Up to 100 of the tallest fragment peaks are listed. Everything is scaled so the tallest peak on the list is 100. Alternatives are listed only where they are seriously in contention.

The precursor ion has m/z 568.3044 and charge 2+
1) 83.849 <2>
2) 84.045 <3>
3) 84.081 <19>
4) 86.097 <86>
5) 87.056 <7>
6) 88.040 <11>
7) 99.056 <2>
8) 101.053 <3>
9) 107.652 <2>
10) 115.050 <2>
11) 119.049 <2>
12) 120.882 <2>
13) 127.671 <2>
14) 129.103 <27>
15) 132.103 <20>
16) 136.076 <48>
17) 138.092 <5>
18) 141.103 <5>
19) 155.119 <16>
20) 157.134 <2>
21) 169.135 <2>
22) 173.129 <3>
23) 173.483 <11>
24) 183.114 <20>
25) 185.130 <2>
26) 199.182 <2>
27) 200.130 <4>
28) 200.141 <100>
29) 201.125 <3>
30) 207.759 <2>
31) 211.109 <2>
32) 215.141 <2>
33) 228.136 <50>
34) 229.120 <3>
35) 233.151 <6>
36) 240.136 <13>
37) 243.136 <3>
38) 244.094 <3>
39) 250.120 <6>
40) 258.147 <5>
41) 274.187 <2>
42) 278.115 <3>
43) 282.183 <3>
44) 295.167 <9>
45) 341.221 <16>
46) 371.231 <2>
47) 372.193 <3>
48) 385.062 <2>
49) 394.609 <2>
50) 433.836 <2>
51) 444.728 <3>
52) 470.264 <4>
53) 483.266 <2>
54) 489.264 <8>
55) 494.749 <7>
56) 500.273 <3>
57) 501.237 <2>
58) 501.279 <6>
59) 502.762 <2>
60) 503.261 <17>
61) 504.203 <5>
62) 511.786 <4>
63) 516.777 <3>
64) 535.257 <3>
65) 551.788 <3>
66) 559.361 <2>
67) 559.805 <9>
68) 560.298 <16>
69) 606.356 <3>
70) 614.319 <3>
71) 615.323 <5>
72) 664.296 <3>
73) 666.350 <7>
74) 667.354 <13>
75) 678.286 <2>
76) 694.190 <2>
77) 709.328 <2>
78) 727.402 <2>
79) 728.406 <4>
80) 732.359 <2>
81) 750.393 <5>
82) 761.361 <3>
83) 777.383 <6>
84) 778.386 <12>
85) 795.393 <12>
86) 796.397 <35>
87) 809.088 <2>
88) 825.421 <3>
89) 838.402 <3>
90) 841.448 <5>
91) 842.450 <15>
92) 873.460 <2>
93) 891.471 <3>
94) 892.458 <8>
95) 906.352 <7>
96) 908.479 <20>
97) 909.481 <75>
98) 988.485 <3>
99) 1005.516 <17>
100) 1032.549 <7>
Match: NLLEKENYL (prob. 0.99)
PTMs: none | Error: +1.9 ppm | Matched intensity: 50% | Backbone bonds with an ion: 6 of 8 | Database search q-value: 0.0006 | Precursor neutral mass: 1134.594 Da | Residues the ladder does not order: N1-L2, K5-E6
Interpreted peaks: y1 132.103, y2 295.167, y5 666.350, y6 795.393, y7 908.479, b2 228.136, b3 341.221, b4 470.264, b6 727.402, b7 841.448, b8^2 502.762, y6-H2O 777.383, b2-NH3 211.109, a1 87.056, a2 200.141, int LE-CO 215.141, int EK-H2O 240.136, int LE 243.136, int EN 244.094, int NY-CO 250.120, int EK 258.147, int NY 278.115, int LEK 371.231, int KEN 372.193, int LEKE 500.273, int EKEN 501.237, int KENY 535.257, imm E-H2O 84.045, imm K-NH3 84.081, imm L/I 86.097, imm Y 136.076

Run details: This one is from Homo sapiens. Which protease was used? None; the peptides were measured undigested. These are HCD spectra acquired on Orbitrap Fusion.